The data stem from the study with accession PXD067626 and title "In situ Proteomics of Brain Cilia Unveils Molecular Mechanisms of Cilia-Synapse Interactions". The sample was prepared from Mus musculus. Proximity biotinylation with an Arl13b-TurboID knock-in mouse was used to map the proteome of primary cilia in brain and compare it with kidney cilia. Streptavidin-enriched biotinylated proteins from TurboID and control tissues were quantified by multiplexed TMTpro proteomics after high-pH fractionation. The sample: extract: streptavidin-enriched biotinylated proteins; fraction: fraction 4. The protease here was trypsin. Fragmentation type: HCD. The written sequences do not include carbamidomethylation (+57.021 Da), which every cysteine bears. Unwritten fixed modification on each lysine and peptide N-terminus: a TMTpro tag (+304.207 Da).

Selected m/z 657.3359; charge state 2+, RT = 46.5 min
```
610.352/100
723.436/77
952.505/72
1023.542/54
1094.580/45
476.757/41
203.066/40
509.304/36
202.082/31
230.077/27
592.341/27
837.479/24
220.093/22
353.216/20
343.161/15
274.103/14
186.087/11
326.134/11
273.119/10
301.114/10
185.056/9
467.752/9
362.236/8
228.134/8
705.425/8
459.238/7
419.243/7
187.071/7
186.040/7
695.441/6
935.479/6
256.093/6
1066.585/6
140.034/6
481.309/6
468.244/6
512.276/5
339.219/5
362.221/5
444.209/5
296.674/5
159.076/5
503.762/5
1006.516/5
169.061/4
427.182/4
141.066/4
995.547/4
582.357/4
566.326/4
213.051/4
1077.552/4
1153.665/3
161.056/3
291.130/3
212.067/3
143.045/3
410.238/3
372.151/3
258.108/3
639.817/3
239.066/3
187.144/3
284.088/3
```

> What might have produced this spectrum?
  GFTLNDAANS - very high

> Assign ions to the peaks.
  159.076 internal-DA-CO
  186.087 internal-AN
  187.071 internal-DA
  202.082 y2-H2O+
  203.066 y2-NH3+
  220.093 y2+
  228.134 internal-LN
  230.077 internal-ND
  258.108 internal-DAA
  273.119 y3-H2O+
  274.103 y3-NH3+
  291.130 y3+
  301.114 internal-NDA
  343.161 internal-LND
  362.236 b1+
  372.151 internal-NDAA
  444.209 internal-TLND
  481.309 a2+
  509.304 b2+
  582.357 a3+
  592.341 b3-H2O+
  610.352 b3+
  695.441 a4+
  705.425 b4-H2O+
  723.436 b4+
  837.479 b5+
  935.479 b6-NH3+
  952.505 b6+
  995.547 a7+
  1006.516 b7-NH3+
  1023.542 b7+
  1066.585 a8+
  1077.552 b8-NH3+
  1094.580 b8+

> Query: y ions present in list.
y2 and y3.

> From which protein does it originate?
Leucine-rich PPR motif-containing protein, mitochondrial (Lrpprc, Q6PB66), residues 1098 to 1107.

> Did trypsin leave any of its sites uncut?
The peptide contains none.

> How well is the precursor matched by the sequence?
The deviation from the calculated m/z of 657.3365 is -0.9 ppm.